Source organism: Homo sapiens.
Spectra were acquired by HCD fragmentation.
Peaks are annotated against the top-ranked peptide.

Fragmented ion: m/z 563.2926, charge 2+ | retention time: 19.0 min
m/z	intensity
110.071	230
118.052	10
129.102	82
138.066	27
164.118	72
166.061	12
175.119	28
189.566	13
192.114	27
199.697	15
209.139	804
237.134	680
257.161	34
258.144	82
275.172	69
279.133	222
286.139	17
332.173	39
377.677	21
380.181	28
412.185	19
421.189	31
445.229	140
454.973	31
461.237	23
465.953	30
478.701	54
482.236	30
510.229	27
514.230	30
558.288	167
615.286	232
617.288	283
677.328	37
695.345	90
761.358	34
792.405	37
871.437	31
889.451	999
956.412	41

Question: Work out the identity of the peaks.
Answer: 889.45 = y8, 209.14 = a2, 237.13 = b2, 615.29 = PPHPAD internal, 110.07 = immonium H, 558.29 = y5, 445.23 = y8 2+, 695.35 = y6, 258.14 = y2-NH3, 129.10 = y1-H2O, 275.17 = y2, 332.17 = PPH internal, 792.41 = y7, 677.33 = y6-H2O, 257.16 = y2-H2O, 871.44 = y8-H2O, 461.24 = y4, 412.19 = PADQ internal

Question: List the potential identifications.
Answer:
- HVPPHPADQK (prob. 0.99)

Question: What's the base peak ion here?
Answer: m/z: 889.451 | Ion: y8 | Description: the last 8 residues (PPHPADQK), charge 1+

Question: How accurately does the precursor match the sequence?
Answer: Against the calculated m/z of 563.2936, the error is -1.8 ppm.

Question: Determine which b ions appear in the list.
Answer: b2.